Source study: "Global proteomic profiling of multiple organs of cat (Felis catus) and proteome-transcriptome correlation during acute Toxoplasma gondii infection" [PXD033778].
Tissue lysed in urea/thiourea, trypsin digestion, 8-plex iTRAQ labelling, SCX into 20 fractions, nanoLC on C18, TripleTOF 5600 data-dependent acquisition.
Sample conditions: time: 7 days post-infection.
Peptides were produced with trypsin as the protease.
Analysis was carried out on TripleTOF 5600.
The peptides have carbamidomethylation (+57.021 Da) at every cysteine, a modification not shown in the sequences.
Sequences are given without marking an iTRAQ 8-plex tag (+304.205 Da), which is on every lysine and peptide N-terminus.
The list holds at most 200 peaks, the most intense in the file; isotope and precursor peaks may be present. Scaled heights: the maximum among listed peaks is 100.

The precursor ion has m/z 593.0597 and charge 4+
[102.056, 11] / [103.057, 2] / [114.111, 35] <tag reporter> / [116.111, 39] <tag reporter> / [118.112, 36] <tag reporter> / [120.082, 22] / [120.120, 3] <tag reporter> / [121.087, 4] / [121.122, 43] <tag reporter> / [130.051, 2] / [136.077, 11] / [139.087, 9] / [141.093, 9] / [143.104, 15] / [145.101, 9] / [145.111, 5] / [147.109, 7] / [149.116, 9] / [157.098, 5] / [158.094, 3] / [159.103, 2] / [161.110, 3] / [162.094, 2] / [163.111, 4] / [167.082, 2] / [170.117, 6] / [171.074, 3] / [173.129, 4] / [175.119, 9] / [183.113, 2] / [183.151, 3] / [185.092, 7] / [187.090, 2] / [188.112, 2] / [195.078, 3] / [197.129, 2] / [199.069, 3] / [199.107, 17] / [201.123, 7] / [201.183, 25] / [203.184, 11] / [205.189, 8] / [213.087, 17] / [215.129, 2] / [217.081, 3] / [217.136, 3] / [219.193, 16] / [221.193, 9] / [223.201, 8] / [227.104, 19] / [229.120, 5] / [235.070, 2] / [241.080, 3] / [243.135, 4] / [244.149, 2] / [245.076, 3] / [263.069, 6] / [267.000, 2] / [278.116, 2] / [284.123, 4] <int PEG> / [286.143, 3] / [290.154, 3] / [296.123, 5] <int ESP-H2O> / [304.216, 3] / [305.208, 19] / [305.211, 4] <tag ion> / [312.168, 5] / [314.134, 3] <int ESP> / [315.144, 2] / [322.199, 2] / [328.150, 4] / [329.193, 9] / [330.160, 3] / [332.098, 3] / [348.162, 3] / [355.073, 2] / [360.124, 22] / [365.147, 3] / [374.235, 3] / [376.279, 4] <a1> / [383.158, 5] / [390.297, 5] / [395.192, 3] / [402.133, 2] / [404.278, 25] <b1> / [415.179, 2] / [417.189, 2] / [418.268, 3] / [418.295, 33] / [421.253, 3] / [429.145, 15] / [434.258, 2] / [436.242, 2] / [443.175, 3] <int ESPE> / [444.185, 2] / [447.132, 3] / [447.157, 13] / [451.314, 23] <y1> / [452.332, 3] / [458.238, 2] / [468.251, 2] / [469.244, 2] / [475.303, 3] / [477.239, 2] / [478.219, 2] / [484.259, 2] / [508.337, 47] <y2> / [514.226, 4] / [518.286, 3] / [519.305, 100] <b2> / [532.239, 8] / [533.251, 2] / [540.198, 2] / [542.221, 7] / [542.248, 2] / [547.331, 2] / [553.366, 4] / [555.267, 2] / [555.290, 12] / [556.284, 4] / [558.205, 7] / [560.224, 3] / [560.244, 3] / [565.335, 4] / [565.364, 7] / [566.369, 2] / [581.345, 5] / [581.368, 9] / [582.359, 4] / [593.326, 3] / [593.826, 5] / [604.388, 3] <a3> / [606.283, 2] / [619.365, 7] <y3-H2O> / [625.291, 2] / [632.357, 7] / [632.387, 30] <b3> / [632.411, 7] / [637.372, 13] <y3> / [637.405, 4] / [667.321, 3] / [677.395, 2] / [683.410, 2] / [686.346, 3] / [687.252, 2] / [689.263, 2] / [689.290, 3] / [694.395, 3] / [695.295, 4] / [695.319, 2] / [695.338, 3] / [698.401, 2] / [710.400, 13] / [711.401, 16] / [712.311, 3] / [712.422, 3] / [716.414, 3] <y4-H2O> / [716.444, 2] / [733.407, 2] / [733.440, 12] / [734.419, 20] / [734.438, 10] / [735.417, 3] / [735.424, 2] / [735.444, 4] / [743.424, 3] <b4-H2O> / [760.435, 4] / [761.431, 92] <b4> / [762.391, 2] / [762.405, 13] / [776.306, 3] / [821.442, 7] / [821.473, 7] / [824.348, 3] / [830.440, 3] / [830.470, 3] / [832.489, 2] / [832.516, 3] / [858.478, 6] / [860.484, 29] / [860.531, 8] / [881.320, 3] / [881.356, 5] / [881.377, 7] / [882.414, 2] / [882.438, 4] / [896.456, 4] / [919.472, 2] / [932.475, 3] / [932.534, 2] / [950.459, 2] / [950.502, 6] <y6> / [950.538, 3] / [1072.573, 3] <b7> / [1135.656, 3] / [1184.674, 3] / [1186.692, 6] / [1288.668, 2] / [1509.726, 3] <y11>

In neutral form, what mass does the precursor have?
Taking the proton mass 1.00728 off the m/z and then multiplying by 4 gives 2368.210 Da.

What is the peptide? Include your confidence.
VDIEVPDM(ox)SIESPEGK
Reliability: 99%

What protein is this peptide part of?
AHNAK nucleoprotein (AHNAK, A0ABI8ARF9), residues 2335 to 2350.

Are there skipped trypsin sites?
There are none.

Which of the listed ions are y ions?
y1, y2, y3, y6 and y11.